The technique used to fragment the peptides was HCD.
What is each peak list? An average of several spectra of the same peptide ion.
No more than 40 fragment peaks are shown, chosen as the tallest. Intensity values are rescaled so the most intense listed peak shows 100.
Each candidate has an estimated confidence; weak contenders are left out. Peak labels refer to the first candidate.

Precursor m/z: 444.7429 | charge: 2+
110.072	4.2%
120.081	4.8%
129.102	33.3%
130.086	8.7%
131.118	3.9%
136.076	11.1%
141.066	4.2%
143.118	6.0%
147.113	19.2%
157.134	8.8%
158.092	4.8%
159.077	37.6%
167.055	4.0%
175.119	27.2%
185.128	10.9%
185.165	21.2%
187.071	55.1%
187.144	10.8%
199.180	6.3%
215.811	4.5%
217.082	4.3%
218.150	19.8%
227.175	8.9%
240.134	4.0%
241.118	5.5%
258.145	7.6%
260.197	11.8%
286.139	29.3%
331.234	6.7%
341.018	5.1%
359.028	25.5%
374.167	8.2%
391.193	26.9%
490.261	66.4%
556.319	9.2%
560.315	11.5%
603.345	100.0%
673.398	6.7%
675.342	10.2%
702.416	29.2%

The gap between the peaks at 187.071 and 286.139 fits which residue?
The interval measures 99.068 and matches valine (V), residue mass 99.068.

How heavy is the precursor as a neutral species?
Evaluating 2 × (m/z − 1.00728) gives 887.471 Da.

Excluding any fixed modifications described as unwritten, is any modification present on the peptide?
No.

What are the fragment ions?
y5 (603.345), y4 (490.261), b2 (187.071), a2 (159.077), b3 (286.139), y6 (702.416), y1 (175.119), y3 (391.193), y3-17 (374.167), a3 (258.145), y1-17 (158.092), SE internal (217.082)

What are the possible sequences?
DAVLVSER, 0.99

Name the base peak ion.
You are looking at y5 at m/z 603.345, which corresponds to the last 5 residues (LVSER), charge 1+.